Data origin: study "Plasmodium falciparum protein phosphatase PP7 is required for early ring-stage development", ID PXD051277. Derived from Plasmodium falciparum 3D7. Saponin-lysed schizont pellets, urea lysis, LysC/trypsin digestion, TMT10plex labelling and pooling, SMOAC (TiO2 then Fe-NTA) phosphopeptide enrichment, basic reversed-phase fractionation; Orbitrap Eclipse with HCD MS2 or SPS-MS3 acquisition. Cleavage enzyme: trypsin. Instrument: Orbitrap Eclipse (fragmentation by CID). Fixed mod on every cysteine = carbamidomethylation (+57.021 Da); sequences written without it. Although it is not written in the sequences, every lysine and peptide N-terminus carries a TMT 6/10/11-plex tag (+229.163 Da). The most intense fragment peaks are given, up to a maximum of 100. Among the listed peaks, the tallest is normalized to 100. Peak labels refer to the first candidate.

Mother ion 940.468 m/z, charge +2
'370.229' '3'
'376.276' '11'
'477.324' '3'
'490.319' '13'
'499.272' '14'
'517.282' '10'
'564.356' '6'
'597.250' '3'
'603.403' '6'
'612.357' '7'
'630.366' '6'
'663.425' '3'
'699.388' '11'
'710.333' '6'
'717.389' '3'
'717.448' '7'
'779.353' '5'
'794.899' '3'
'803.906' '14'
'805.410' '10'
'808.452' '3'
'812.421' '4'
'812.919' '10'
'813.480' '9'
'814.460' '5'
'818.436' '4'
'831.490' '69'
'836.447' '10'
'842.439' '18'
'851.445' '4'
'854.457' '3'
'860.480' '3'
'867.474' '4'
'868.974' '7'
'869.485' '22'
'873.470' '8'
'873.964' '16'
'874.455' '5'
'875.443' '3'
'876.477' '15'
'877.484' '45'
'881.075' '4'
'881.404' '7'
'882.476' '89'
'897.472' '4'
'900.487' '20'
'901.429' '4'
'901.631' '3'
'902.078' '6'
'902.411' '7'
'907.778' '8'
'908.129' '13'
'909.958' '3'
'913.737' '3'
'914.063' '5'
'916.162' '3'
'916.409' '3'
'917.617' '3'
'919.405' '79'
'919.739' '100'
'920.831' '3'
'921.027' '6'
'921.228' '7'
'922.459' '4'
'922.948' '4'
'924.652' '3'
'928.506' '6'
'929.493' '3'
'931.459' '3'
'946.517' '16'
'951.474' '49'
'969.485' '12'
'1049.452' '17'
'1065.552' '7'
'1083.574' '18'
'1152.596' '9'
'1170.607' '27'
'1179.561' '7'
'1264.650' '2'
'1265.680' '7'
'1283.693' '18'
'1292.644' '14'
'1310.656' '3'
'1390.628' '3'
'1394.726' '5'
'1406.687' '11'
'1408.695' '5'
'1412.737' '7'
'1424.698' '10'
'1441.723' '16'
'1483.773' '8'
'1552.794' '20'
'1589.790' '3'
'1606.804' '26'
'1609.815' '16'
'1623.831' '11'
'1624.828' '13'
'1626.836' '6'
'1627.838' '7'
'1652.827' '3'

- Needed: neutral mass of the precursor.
  Take the m/z, subtract 1.00728, multiply what remains by 2, and you get 1878.921 Da.

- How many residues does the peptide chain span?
  12 residues in total.

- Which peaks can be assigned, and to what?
  376.276	y1 +K
490.319	y2 +N
603.403	y3 +I
717.448	y4 +N
831.490	y5 +N
946.517	y6 +D
1083.574	y7 +H
1170.607	y8 +S
1283.693	y9 +L
1412.737	y10 +E
1483.773	y11 +A
597.250	b3 +S[Phospho]AE
710.333	b4 +L
1049.452	b7 +SHD
1390.628	b10 +NNI
814.460	y5-NH3
928.506	y6-H2O
929.493	y6-NH3
1152.596	y8-H2O
1265.680	y9-H2O
1394.726	y10-H2O
370.229	b2-H3PO4
499.272	b3-H3PO4
612.357	b4-H3PO4
699.388	b5-H3PO4
779.353	b5-H2O
836.447	b6-H3PO4
916.409	b6-H2O
951.474	b7-H3PO4
1179.561	b9-H3PO4
1292.644	b10-H3PO4
1406.687	b11-H3PO4
931.459	p-H2O^2

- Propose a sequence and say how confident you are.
  S[Phospho]AELSHDNNINK
Estimated probability: 99%

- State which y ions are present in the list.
  y1, y2, y3, y4, y5, y6, y7, y8, y9, y10 and y11.

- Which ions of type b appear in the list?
  b3, b4, b7 and b10.

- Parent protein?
  Uncharacterized protein (PF3D7_1356100, Q8IDE1), residues 708 to 719.